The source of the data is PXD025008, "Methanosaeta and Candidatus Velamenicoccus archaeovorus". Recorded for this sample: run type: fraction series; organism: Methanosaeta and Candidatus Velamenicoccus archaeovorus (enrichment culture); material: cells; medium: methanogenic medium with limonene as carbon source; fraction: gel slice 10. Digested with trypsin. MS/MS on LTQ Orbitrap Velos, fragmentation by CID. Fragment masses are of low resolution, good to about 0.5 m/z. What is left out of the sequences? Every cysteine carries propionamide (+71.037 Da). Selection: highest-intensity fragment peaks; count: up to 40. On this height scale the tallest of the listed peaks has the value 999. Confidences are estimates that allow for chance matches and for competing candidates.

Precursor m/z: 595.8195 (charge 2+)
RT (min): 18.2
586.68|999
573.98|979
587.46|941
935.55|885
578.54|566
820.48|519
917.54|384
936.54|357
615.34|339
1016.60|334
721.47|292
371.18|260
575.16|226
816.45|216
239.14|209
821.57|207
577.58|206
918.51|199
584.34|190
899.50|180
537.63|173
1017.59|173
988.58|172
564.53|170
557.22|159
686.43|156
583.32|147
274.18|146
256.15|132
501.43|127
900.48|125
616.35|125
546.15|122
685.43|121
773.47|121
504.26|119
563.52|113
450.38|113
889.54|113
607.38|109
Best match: VRDVNTMTVR - 99%
PTMs: none | Precursor error: +0.6 ppm | Backbone bonds with an ion: 8 of 9 | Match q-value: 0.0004 | Neutral mass: 1189.624 Da | Residues the ladder does not order: V1-R2
Annotated peaks:
mz,ion
239.14,b2-NH3
256.15,b2
274.18,y2
371.18,b3
584.34,b5
586.68,precursor-H2O++
607.38,y5
685.43,b6
721.47,y6
816.45,b7
820.48,y7
821.57,y7 isotope
889.54,a8
899.50,b8-H2O
917.54,b8
935.55,y8
936.54,y8 isotope
988.58,a9
1016.60,b9
1017.59,b9 isotope